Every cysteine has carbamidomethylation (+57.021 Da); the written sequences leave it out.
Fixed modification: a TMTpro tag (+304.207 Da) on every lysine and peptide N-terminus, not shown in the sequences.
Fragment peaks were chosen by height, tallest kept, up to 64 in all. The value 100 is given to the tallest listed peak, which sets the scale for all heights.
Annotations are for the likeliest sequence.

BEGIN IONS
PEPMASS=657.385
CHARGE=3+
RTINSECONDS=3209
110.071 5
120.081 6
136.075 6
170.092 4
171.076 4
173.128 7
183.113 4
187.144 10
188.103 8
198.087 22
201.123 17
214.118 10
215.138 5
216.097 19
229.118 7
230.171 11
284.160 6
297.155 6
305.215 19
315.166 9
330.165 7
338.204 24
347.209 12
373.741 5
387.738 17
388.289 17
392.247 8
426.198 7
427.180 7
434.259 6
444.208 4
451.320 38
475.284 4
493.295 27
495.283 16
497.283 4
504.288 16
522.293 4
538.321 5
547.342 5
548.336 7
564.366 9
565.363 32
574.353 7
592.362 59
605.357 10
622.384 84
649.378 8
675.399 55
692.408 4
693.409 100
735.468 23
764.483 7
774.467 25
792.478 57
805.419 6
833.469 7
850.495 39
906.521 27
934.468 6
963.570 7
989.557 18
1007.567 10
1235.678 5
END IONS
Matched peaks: {"int. TV-CO": 173.128, "int. TV-H2O": 183.113, "int. TI-CO": 187.144, "int. NT-CO": 188.103, "int. NT-H2O": 198.087, "int. TV": 201.123, "int. VN": 214.118, "int. TI": 215.138, "int. NT": 216.097, "int. ID": 229.118, "int. TVN-H2O": 297.155, "whole tag": 305.215, "int. TVN": 315.166, "int. TID": 330.165, "b1": 392.247, "int. NTID": 444.208, "y1": 451.320, "b2-H2O": 475.284, "b2": 493.295, "y2-NH3": 548.336, "a3": 564.366, "y2": 565.363, "b3-H2O": 574.353, "b3": 592.362, "y3-NH3": 605.357, "y3": 622.384, "b4-H2O": 675.399, "b4": 693.409, "y4": 735.468, "a5": 764.483, "b5-H2O": 774.467, "b5": 792.478, "y5-NH3": 833.469, "y5": 850.495, "b6": 906.521, "y6": 963.570, "b7-H2O": 989.557, "b7": 1007.567, "b9": 1235.678}
Assignment: STVTVNTIDLGNK (prob. 99%)
Modified residues: only the fixed ones
Bonds covered: 12 of 12
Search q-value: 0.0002
Protein's organism: Homo sapiens

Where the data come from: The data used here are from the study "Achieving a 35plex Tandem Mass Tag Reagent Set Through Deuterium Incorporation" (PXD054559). This sample is of Homo sapiens origin. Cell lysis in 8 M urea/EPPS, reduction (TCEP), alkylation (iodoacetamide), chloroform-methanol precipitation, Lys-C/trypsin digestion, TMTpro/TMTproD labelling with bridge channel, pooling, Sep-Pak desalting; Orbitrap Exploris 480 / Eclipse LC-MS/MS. Peptides were produced with trypsin as the protease. Fragmentation used: HCD.